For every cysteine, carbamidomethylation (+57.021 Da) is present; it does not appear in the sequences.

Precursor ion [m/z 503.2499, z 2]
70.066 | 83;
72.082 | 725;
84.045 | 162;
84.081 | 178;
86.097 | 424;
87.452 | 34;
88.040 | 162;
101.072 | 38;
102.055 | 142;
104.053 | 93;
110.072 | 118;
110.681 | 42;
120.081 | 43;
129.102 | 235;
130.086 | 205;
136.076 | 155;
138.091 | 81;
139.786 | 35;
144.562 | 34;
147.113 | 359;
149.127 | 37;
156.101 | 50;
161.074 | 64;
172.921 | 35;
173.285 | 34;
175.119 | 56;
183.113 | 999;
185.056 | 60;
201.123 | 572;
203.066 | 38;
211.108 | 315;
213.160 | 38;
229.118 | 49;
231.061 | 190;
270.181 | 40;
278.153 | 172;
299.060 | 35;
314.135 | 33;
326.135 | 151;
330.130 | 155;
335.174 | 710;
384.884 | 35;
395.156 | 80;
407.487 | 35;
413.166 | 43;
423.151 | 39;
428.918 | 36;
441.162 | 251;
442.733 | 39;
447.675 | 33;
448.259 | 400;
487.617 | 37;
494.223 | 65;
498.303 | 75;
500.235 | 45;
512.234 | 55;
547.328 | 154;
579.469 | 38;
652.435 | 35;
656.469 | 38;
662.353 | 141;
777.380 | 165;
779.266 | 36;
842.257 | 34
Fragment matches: 72.082 imm(V); 84.045 imm(E-H2O); 84.081 imm(K-NH3); 86.097 imm(L/I); 88.040 imm(D); 102.055 a1; 104.053 imm(M); 129.102 y1-H2O; 130.086 y1-NH3; 147.113 y1; 201.123 a2; 203.066 int DD-CO; 211.108 b2-H2O; 213.160 int VI; 229.118 b2; 231.061 int DD; 270.181 int VIG; 278.153 y2; 326.135 b3-H2O; 330.130 int VDD; 335.174 y3; 441.162 b4-H2O; 448.259 y4; 547.328 y5; 662.353 y6; 777.380 y7
Best match: EVDDVIGMK, 0.99
Modifications: none | Molecular formula: C42H72N10O16S | Mass error: +0.4 ppm | Intensity explained: 69% | Bonds covered: 7 of 8 | Protein match: Cholesterol 24-hydroxylase (LOC127367917, A0A8C4HU88) | Measured neutral mass: 1004.485 Da

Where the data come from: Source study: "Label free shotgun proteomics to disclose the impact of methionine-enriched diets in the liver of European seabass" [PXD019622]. The biological material was derived from Dicentrarchus labrax. Conditions of this sample: material: liver; time: 85 days of feeding. Digestion enzyme: trypsin. Instrument used: Q Exactive.